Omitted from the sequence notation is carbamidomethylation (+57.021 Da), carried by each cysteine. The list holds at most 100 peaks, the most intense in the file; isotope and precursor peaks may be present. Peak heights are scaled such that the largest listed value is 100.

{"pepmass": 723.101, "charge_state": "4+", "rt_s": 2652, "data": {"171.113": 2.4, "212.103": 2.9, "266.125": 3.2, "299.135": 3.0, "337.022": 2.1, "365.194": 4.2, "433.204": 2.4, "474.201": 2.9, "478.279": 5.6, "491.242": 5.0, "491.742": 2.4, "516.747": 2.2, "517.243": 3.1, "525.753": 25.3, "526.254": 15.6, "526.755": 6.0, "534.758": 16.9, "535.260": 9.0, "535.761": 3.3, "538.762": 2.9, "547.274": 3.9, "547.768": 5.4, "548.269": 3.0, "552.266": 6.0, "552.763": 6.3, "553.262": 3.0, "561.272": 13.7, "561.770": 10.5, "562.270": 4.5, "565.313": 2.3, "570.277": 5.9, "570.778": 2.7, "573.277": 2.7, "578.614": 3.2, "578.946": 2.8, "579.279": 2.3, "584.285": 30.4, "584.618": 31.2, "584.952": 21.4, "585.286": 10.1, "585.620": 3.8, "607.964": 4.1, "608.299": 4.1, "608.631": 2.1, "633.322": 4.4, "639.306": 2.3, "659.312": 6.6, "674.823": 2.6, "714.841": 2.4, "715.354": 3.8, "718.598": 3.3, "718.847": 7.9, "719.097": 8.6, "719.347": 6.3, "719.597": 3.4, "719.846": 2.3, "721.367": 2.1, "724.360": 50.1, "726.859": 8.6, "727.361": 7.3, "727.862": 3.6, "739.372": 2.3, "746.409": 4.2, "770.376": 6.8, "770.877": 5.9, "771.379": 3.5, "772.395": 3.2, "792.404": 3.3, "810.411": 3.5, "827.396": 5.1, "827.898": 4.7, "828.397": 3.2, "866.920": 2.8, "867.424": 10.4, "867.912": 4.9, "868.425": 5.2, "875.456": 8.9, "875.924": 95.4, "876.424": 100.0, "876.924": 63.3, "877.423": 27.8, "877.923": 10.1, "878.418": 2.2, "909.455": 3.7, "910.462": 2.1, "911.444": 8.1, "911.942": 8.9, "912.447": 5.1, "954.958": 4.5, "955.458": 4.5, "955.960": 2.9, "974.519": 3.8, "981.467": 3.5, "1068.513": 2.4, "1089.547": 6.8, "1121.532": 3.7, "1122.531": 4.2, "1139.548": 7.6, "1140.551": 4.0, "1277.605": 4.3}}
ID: AGHVLSSSAGNSAPNSPMAMLHIGSNPER, probability 0.99
Mods: none; Backbone bonds with an ion: 15 of 28; Observed mass: 2888.375 Da; Residues the ladder does not order: A1-H3, G10-N11, P17-L21, G24-R29
What each peak is: 659.312 = y6, 772.395 = y7, 909.455 = y8, 726.859 = y13^2, 770.376 = y14^2, 827.396 = y15^2, 875.924 = y16^2, 584.285 = y16^3, 911.444 = y17^2, 607.964 = y17^3, 954.958 = y18^2, 266.125 = b3, 365.194 = b4, 478.279 = b5, 565.313 = b6, 739.372 = b8, 810.411 = b9, 491.242 = b11^2, 1068.513 = b12, 534.758 = b12^2, 1139.548 = b13, 570.277 = b13^2, 866.920 = y16-H2O^2, 721.367 = b8-H2O, 792.404 = b9-H2O, 525.753 = b12-H2O^2, 1121.532 = b13-H2O, 561.272 = b13-H2O^2, 718.598 = precursor-H2O^4, 718.847 = precursor-NH3^4, 171.113 = internal-IG, 212.103 = internal-PN, 299.135 = internal-PNS, 491.742 = b11^2 M+1, 526.254 = b12-H2O^2 M+1, 526.755 = b12-H2O^2 M+2, 535.260 = b12^2 M+1, 535.761 = b12^2 M+2, 561.770 = b13-H2O^2 M+1, 562.270 = b13-H2O^2 M+2, 570.778 = b13^2 M+1, 584.618 = y16^3 M+1, 584.952 = y16^3 M+2, 585.286 = y16^3 M+3, 608.299 = y17^3 M+1, 608.631 = y17^3 M+2, 719.097 = precursor-NH3^4 M+1, 719.347 = precursor-NH3^4 M+2, 719.597 = precursor-NH3^4 M+3, 727.361 = y13^2 M+1, 727.862 = y13^2 M+2, 770.877 = y14^2 M+1, 771.379 = y14^2 M+2, 827.898 = y15^2 M+1, 828.397 = y15^2 M+2, 876.424 = y16^2 M+1, 876.924 = y16^2 M+2, 877.423 = y16^2 M+3, 910.462 = y8 M+1, 911.942 = y17^2 M+1, 912.447 = y17^2 M+2, 955.458 = y18^2 M+1, 955.960 = y18^2 M+2, 1122.531 = b13-H2O M+1, 1140.551 = b13 M+1

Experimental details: The material is from Homo sapiens. Digestion was done with trypsin. These are HCD spectra.